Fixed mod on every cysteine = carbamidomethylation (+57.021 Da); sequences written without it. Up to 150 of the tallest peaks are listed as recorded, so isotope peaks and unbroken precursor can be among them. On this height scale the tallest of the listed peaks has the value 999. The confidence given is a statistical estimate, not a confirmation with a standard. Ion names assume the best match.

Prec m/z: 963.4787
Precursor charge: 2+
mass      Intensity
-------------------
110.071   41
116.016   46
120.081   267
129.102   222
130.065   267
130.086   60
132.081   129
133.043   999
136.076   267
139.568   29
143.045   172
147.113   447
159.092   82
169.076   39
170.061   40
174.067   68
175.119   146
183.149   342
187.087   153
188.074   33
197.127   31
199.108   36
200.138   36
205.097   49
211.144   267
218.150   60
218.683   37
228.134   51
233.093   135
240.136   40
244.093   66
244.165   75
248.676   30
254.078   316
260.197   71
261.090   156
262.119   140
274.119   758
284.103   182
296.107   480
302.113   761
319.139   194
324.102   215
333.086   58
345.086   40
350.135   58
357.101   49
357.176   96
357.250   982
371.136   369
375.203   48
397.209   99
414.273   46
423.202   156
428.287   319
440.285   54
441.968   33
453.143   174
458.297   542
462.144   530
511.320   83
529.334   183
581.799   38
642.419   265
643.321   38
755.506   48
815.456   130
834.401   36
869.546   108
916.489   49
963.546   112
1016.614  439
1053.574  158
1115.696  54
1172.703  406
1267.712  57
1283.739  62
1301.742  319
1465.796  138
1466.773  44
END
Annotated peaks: 120.08 -> imm(F); 129.10 -> y1-H2O; 130.09 -> y1-NH3; 133.04 -> imm(C(cam)); 136.08 -> imm(Y); 147.11 -> y1; 159.09 -> imm(W); 183.15 -> internal PI-CO; 199.11 -> internal TP; 200.14 -> internal NI-CO; 211.14 -> internal PI; 228.13 -> internal NI; 260.20 -> y2; 262.12 -> internal FN; 274.12 -> a2; 284.10 -> b2-H2O; 296.11 -> internal CY-CO; 302.11 -> b2; 324.10 -> internal CY; 350.14 -> internal YEG; 357.25 -> y3; 375.20 -> internal FNI; 440.29 -> y4-H2O; 453.14 -> internal CYE; 458.30 -> y4; 462.14 -> b3; 511.32 -> y5-H2O; 529.33 -> y5; 642.42 -> y6; 755.51 -> y7; 869.55 -> y8; 1016.61 -> y9; 1172.70 -> y11; 1283.74 -> y12-H2O; 1301.74 -> y12
Leading candidate: DWCYEGVFNILATPIK
Match probability: 99%
Close rivals: none
PTMs: only the fixed ones | Neutral mass: 1924.943 Da

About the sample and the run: Organisms in this study: Spodoptera frugiperda and Trichoplusia ni. Conditions of this sample: strain: Sf21; material: cells; extract: tryptic peptides, high pH reversed-phase prefractionated; method: MaxQuant Andromeda peak list, HCD FTMS. Enzyme: trypsin. These are deconvoluted peaks, so an ion of higher charge, the precursor included, can appear at its 1+ m/z.